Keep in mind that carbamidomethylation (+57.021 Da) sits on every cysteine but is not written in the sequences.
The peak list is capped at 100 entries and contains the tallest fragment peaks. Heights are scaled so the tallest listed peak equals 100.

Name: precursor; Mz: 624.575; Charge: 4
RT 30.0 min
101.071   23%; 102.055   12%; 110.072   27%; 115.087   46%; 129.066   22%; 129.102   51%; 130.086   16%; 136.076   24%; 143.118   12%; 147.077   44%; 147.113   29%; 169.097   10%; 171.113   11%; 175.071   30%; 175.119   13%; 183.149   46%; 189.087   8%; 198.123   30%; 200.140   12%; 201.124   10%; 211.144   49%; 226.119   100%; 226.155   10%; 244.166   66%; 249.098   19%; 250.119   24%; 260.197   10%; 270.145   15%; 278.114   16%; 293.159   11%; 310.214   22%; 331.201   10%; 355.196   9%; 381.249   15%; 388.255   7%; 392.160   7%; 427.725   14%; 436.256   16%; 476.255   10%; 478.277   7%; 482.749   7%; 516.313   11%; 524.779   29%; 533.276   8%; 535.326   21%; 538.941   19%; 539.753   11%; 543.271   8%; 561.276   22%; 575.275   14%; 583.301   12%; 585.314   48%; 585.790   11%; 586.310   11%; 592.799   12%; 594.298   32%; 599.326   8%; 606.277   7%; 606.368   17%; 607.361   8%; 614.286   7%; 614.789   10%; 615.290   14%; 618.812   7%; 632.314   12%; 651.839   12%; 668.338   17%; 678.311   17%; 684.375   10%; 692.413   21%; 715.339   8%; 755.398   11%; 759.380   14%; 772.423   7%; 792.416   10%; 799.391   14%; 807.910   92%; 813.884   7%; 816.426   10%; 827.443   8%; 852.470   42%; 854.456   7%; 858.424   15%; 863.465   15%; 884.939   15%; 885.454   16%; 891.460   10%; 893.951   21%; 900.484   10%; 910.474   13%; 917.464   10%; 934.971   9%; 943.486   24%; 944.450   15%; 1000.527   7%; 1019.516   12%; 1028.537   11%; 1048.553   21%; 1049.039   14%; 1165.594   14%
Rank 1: SSPQPLVATPSQHHQQQQQQIK
Confidence in the match: 0.99
Modified residues: none
Chemical formula: C106H171N35O35
Monoisotopic mass: 2494.2677 Da
Intensity explained: 37%
Bond coverage: 16 of 21
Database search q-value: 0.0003
Measured neutral mass: 2494.271 Da
What each peak is: imm(Q) (101.071), imm(H) (110.072), y1-18 (129.102), y1-17 (130.086), a2 (147.077), y1 (147.113), b2 (175.071), y2 (260.197), internal-ATP (270.145), internal-PLV (310.214), internal-PLVA (381.249), y3 (388.255), internal-PQPL (436.256), y4 (516.313), internal-PQPLV (535.326), y13^3 (538.941), y9^2 (583.301), y10^2 (651.839), y6-17 (755.398), y12^2 (759.380), y6 (772.423), y13-17^2 (799.391), y13^2 (807.910), y14^2 (858.424), b9-18 (863.465), y15-18^2 (884.939), y15^2 (893.951), y7 (900.484), b17-18^2 (917.464), y16-17^2 (934.971), y16^2 (943.486), y8 (1028.537), y18^2 (1048.553), y9 (1165.594)

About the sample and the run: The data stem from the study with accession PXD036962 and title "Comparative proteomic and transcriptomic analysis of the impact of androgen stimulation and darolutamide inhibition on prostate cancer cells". Species sampled: Homo sapiens. Sample conditions: strain: VCaP; material: prostate cancer cell line. Proteins were proteolysed with trypsin. For these measurements the instrument was Q Exactive Plus and fragmentation was done by HCD.